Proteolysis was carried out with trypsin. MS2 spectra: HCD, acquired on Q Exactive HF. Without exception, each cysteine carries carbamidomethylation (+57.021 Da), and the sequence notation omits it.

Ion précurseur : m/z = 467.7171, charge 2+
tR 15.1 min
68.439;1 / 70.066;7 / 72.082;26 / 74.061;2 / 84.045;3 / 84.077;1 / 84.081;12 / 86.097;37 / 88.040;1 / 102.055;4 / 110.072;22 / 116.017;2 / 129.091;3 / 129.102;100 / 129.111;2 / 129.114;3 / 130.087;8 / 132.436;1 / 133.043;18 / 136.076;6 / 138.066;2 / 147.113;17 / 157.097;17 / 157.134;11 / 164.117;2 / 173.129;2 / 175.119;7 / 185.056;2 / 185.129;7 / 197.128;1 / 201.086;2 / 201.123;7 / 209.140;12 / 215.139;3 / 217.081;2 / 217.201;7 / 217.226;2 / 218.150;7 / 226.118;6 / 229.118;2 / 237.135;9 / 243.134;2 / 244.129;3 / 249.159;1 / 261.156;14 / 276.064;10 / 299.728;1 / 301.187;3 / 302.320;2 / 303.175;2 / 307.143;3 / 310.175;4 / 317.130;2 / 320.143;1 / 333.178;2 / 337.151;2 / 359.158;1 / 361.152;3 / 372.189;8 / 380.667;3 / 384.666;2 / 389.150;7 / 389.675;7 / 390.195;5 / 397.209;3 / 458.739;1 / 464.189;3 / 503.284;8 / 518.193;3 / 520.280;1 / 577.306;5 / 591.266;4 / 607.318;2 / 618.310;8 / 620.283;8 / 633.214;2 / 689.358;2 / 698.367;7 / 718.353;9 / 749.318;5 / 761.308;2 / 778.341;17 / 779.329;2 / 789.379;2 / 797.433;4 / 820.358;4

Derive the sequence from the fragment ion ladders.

Precursor: m/z 467.7171; charge: 2+; neutral mass: 933.420 Da.

Take water plus a proton (19.018) as the start and read the y series from the C-terminus:
y1 147.113: +128.095 = K
y2 261.156: +114.043 = N
y3 390.195: +129.039 = E
y4 503.284: +113.089 = L/I
y5 618.310: +115.026 = D
y6 778.341: +160.031 = C(+57.02)
What remains between the final y ion and the whole peptide (MH+)? 156.09 = a gap (could be R, or G + V, in either order)

From the N-terminus, the b series, with one proton (1.007) as its origin:
b? 157.097: +156.090 = a gap (could be R, or G + V, in either order)
b? 317.130: +160.033 = C(+57.02)

Partial sequence: <gap 156.090>CDLENK. Leu and Ile weigh the same, so both are written L.

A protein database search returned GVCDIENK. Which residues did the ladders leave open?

156.090: GV, 156.090 by calculation
Calculated mass 933.423 Da; observed 933.420 Da.

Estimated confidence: secure
Fragment ions: 72.082: imm(V); 84.045: imm(E-H2O); 84.081: imm(K-NH3); 86.097: imm(L/I); 88.040: imm(D); 102.055: imm(E); 129.102: a2; 130.087: y1-NH3; 133.043: imm(C(cam)); 147.113: y1; 157.097: b2; 201.123: int(DI-CO); 215.139: int(IE-CO); 229.118: int(DI); 243.134: int(IE); 244.129: y2-NH3; 261.156: y2; 276.064: int(CD); 317.130: b3; 372.189: y3-H2O; 380.667: y6-H2O²⁺; 389.150: int(CDI); 389.675: y6²⁺; 390.195: y3; 503.284: y4; 518.193: int(CDIE); 618.310: y5; 761.308: y6-NH3; 778.341: y6